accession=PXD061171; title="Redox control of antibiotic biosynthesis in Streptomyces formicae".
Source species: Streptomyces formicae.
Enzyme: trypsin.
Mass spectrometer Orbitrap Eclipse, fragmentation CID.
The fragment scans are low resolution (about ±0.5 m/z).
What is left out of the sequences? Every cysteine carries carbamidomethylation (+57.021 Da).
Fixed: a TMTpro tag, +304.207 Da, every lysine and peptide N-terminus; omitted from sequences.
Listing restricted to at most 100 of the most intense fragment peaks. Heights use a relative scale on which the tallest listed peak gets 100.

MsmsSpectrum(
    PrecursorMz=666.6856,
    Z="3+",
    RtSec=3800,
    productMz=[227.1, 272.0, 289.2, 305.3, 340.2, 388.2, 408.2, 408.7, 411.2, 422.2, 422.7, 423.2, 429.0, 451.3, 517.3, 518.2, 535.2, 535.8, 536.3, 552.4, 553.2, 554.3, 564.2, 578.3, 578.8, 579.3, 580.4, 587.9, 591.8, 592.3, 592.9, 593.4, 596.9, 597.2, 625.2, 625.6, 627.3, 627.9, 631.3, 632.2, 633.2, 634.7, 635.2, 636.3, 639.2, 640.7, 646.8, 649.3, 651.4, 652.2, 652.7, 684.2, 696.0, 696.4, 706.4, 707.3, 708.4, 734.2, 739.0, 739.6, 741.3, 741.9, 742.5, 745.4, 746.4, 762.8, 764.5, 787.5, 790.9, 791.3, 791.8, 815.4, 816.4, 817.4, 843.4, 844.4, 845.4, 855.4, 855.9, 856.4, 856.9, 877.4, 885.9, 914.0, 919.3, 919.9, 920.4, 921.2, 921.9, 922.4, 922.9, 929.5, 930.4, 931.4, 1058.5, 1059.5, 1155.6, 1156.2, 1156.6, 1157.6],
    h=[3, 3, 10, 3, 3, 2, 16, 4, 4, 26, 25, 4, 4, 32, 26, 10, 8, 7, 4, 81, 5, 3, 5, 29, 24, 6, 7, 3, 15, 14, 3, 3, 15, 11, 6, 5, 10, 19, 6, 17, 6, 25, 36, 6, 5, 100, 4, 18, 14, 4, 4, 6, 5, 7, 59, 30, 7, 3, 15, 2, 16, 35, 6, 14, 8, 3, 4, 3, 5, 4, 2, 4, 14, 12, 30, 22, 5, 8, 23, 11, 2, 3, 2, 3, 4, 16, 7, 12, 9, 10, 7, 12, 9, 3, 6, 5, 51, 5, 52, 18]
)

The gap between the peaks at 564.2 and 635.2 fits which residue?
The two peaks differ by 71.0; this matches alanine (A), residue mass 71.0.

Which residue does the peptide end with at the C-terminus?
R (arginine).

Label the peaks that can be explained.
289.2 = y2 | 517.3 = y4 | 632.2 = y5 | 745.4 = y6 | 816.4 = y7 | 929.5 = y8 | 1058.5 = y9 | 1155.6 = y10 | 578.3 = y10^2+ | 646.8 = y11^2+ | 564.2 = b3 | 635.2 = b4 | 706.4 = b5 | 843.4 = b6 | 422.2 = b6^2+ | 535.2 = b8^2+ | 591.8 = b9^2+ | 627.3 = b10^2+ | 741.3 = b12^2+ | 790.9 = b13^2+ | 855.9 = b14^2+ | 518.2 = y4 iso1 | 633.2 = y5 iso1 | 636.3 = b4 iso1 | 707.3 = b5 iso1 | 746.4 = y6 iso1 | 930.4 = y8 iso1 | 1059.5 = y9 iso1

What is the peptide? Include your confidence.
1. GMAAAHPELAIDVENR - high

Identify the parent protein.
phosphoenolpyruvate--glycerone phosphotransferase (KY5_0811, A0A291Q277), residues 18 to 33.

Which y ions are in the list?
y2, y4, y5, y6, y7, y8, y9, y10 and y11.